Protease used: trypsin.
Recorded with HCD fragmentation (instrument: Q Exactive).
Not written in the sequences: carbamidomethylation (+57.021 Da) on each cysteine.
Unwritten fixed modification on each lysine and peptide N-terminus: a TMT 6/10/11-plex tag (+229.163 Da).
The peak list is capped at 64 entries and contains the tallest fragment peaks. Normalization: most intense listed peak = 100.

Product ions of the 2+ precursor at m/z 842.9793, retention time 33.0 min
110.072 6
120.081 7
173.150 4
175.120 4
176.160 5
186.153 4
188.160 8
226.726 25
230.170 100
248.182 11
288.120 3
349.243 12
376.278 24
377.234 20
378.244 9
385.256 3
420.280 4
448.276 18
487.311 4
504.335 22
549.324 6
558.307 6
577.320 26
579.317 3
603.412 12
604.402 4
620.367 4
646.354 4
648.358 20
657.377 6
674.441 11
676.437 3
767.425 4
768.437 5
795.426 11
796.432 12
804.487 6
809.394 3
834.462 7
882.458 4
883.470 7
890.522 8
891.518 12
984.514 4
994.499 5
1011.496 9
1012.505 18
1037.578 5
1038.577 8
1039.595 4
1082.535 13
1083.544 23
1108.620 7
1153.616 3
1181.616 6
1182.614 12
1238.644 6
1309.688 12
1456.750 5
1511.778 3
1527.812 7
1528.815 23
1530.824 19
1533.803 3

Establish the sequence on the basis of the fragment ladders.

The precursor's neutral mass is 1683.944 Da, given m/z 842.9793 and charge 2+.

With water plus a proton (19.018) as the starting point, the y ladder from the C-terminus reads:
y1 376.278: +357.260 = K(+229.16)
y2 504.335: +128.057 = Q
y3 603.412: +99.077 = V
y4 674.441: +71.029 = A
y6 890.522: +216.081 = a gap that fits D + T, or E + S (order open)
y7 1037.578: +147.056 = F
y8 1108.620: +71.042 = A
Final y -> MH+: 576.33 = an unresolved gap

In the b series, reading runs from the N-terminus and begins at a proton (1.007):
b1 377.234: +376.227 = F with the terminal +229.16
b2 448.276: +71.042 = A
b3 577.320: +129.044 = E
b4 648.358: +71.038 = A
b5 795.426: +147.068 = F
b6 882.458: +87.032 = S
b7 1011.496: +129.038 = E
b8 1082.535: +71.039 = A
b9 1181.616: +99.081 = V
Interval from the last b ion to the full peptide (MH+ less H2O): 485.32 = a gap that fits K(+229.16) + Q (order open)

The peptide assignment is FAEAFSEAVQK, for which the calculated mass is 1683.924 Da.

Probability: 0.99
Assignments:
376.28 y1
504.34 y2
603.41 y3
674.44 y4
890.52 y6
1037.58 y7
1108.62 y8
377.23 b1
448.28 b2
577.32 b3
648.36 b4
795.43 b5
882.46 b6
1011.50 b7
1082.54 b8
1181.62 b9
487.31 y2-NH3
349.24 a1
420.28 a2
549.32 a3
620.37 a4
767.43 a5
1153.62 a9
834.46 p-NH3 2+
288.12 internal SEA
120.08 Imm-F
230.17 cleaved tag
378.24 b1 iso1
796.43 b5 iso1